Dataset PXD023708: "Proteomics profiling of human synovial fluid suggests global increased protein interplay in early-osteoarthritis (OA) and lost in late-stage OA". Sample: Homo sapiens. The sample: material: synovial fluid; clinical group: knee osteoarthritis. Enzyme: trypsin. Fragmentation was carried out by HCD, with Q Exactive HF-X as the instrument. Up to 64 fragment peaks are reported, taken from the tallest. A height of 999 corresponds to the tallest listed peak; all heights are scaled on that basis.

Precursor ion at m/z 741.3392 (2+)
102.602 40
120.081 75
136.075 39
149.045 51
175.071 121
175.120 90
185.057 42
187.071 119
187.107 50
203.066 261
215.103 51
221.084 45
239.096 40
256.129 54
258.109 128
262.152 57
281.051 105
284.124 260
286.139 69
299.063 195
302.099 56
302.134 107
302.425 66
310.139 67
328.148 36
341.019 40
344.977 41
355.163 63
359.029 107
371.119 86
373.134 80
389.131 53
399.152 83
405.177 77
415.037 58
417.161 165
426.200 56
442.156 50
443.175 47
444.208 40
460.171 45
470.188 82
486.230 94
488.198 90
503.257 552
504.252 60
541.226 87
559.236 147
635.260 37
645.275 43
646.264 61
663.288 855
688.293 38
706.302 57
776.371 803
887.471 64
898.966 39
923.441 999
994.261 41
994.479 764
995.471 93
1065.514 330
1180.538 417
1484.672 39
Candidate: DSVDAAFIC[Carbamidomethyl]PGSSR
Assignment confidence: 99%
Chemical formula: C61H96N18O23S
Monoisotopic mass: 1480.6616 Da
Backbone bonds with an ion: 10 of 13
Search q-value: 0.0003
From protein: Hemopexin (HPX, P02790)
Position in protein: 358-371
Species: Homo sapiens
Cleavage: one end was not made by the enzyme
Residues whose order the peaks leave open: D1-S2, P10-S12
Annotated peaks: 120.081 (imm(F)), 175.071 (a2), 175.120 (y1), 185.057 (b2-H2O), 187.071 (internal DA), 187.107 (internal SV), 203.066 (b2), 215.103 (internal VD), 258.109 (internal DAA), 262.152 (y2), 284.124 (b3-H2O), 286.139 (internal VDA), 302.134 (b3), 399.152 (b4-H2O), 405.177 (internal DAAF), 417.161 (b4), 470.188 (b5-H2O), 486.230 (y5-NH3), 488.198 (b5), 503.257 (y5), 541.226 (b6-H2O), 559.236 (b6), 645.275 (y6-H2O), 646.264 (y6-NH3), 663.288 (y6), 688.293 (b7-H2O), 706.302 (b7), 776.371 (y7), 923.441 (y8), 994.479 (y9), 1065.514 (y10), 1180.538 (y11)